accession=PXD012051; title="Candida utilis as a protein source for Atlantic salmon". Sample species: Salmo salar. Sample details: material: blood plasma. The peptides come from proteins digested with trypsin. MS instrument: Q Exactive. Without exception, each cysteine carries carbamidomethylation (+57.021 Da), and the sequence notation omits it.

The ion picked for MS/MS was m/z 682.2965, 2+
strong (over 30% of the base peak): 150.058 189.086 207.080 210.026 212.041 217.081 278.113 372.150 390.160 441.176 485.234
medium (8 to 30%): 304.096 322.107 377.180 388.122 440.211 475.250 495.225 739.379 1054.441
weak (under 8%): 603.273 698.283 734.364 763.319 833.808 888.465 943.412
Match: SSNTIYNYVDGM - very strong
Calculated mass: 1362.5762 Da | Precursor error: +1.7 ppm | Matched intensity: 61% | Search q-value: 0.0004 | Observed mass: 1362.578 Da | Stretches of unproven order: S1-T4, I5-Y6, N7-Y8
Fragment annotation:
mz,ion
150.058,y1
207.080,y2
278.113,internal-YN
304.096,y3-H2O
322.107,y3
372.150,b4-H2O
377.180,internal-NYV
390.160,b4
441.176,internal-YNY
485.234,b5-H2O
698.283,y6
763.319,b7-NH3
943.412,b8